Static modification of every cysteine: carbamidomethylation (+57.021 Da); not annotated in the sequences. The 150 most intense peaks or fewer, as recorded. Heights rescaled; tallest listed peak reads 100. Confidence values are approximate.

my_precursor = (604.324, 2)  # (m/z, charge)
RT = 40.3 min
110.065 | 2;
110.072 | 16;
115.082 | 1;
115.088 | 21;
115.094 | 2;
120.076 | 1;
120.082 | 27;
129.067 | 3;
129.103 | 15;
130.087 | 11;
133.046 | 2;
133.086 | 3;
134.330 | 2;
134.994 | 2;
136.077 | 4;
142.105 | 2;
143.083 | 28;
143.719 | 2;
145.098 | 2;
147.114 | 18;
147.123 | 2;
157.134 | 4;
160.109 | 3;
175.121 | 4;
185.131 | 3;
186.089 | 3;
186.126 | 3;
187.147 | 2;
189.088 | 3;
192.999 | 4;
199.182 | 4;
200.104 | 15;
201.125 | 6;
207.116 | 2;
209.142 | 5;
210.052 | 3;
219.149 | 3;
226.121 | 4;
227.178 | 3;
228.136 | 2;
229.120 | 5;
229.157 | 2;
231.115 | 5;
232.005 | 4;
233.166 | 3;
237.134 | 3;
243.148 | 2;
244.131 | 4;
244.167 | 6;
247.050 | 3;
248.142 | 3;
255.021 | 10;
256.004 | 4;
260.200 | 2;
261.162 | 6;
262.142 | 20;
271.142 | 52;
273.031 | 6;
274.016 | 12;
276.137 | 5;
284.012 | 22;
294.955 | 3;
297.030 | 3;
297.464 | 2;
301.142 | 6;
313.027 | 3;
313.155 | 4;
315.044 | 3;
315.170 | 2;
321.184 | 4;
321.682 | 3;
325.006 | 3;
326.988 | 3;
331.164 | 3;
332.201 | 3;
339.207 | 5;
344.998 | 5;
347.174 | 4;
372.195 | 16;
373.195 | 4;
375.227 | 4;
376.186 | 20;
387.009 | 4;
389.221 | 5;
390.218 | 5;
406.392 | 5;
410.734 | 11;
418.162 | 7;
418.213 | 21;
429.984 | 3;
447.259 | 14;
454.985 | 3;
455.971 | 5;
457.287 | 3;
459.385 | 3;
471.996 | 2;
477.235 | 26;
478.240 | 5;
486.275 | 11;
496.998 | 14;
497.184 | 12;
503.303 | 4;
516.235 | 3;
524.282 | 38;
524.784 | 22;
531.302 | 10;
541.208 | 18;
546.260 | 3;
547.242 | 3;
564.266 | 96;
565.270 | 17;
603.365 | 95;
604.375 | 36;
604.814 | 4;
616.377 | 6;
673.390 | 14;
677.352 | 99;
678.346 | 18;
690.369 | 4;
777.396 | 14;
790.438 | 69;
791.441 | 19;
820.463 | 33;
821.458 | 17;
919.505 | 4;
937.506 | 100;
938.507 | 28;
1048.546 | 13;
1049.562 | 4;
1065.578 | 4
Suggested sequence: AAQFLLSTNDK
Match probability: 99%
Monoisotopic mass: 1206.6245 Da | Intensity explained: 58% | Protein's organism: Homo sapiens | Order not fixed by the main ion series: none
Fragment annotation: 147.114 is y1 | 262.142 is y2 | 376.186 is y3 | 477.235 is y4 | 564.266 is y5 | 677.352 is y6 | 790.438 is y7 | 937.506 is y8 | 143.083 is b2 | 271.142 is b3 | 418.213 is b4 | 531.302 is b5 | 129.103 is y1-H2O | 130.087 is y1-NH3 | 244.131 is y2-H2O | 546.260 is y5-H2O | 547.242 is y5-NH3 | 919.505 is y8-H2O | 1048.546 is y9-NH3 | 524.282 is y9-H2O 2+ | 115.088 is a2 | 243.148 is a3 | 390.218 is a4 | 503.303 is a5 | 189.088 is int(ST) | 199.182 is int(LL-CO) | 200.104 is int(AQ) | 201.125 is int(LS) | 227.178 is int(LL) | 233.166 is int(FL-CO) | 248.142 is int(QF-CO) | 261.162 is int(FL) | 276.137 is int(QF) | 347.174 is int(AQF) | 389.221 is int(QFL) | 418.162 is int(STND) | 120.082 is imm F | 478.240 is y4 isotope | 524.784 is y9-H2O 2+ isotope | 565.270 is y5 isotope | 791.441 is y7 isotope | 938.507 is y8 isotope

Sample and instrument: Sample organism: Homo sapiens. Fragmentation technique: HCD.